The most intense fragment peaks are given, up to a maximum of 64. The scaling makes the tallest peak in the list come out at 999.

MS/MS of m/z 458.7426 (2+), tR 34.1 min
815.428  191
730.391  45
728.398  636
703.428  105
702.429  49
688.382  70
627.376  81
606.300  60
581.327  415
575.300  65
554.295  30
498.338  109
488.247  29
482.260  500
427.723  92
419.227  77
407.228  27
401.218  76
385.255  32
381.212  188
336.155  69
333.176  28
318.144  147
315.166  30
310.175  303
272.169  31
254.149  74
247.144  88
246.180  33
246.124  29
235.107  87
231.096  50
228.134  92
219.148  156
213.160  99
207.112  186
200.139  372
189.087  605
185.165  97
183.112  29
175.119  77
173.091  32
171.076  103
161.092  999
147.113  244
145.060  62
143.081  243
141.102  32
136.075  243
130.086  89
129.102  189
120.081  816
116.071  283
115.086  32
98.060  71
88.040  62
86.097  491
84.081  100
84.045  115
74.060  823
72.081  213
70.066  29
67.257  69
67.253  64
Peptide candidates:
1) TSFVTAYK (99%)
Error: +0.5 ppm
Share of listed intensity explained: 68%
Cleavages seen: 7 of 7
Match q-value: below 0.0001
Source protein: Dedicator of cytokinesis protein 2 (DOCK2, Q92608)
Position in protein: 1467-1474
Precursor neutral mass: 915.471 Da
Order taken from the database: none
Annotation: y1 = 147.11; y2 = 310.18; y3 = 381.21; y4 = 482.26; y5 = 581.33; y6 = 728.40; y7 = 815.43; b2 = 189.09; b3 = 336.16; y1-H2O = 129.10; y1-NH3 = 130.09; b2-H2O = 171.08; b3-H2O = 318.14; a1 = 74.06; a2 = 161.09; internal-TA = 173.09; internal-SF-CO = 207.11; internal-FV-CO = 219.15; internal-SF = 235.11; internal-FV = 247.14; internal-FVTA = 419.23; Imm-V = 72.08; Imm-K-NH3 = 84.08; Imm-F = 120.08; Imm-Y = 136.08

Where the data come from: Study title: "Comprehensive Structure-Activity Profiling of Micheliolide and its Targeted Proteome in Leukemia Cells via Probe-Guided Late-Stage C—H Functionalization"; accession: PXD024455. The sample was sourced from Homo sapiens. Recorded for this sample: strain: M9-ENL1; material: cell lysate; extract: neutravidin pull-down with biotinylated micheliolide probe. Enzymatic digestion was performed using trypsin. Mass spectrometer: Q Exactive Plus. Fragmentation method: HCD.